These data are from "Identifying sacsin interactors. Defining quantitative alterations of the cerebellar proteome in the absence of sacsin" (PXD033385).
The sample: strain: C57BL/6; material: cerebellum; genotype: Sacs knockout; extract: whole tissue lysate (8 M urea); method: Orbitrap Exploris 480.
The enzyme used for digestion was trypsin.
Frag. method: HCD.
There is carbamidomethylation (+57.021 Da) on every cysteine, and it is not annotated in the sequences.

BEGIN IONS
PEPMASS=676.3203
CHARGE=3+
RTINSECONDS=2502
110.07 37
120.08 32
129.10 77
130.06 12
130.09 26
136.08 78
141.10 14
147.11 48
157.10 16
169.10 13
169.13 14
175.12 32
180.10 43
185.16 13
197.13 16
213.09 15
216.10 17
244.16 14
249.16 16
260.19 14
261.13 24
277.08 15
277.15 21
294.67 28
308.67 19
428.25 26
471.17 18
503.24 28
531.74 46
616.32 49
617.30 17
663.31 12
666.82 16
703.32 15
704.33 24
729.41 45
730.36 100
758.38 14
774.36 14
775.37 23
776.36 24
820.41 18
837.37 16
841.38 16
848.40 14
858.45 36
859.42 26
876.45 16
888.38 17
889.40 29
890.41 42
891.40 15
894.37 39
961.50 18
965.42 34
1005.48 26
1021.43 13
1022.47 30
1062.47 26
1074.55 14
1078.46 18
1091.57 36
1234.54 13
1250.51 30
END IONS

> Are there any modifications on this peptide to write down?
Yes, it has oxidation on M3 and oxidation on M8.

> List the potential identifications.
RAM(ox)QIIEM(ox)YEPDEELK
Assignment confidence: near certain
Alternatives: -

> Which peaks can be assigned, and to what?
y(6) 730.36 | imm Y 136.08 | y(1)-H2O 129.10 | b(5) 616.32 | y(1) 147.11 | b(6) 729.41 | b(7) 858.45 | y(8) 1022.47 | b(4) 503.24 | b(8) 1005.48 | y(1)-NH3 130.09 | b(5)++ 308.67 | internal EPDE 471.17 | y(14)-H2O++ 891.40 | y(2) 260.19

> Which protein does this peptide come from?
1-phosphatidylinositol 4,5-bisphosphate phosphodiesterase (Plcb4, Q91UZ1, Mus musculus), residues 267 to 282.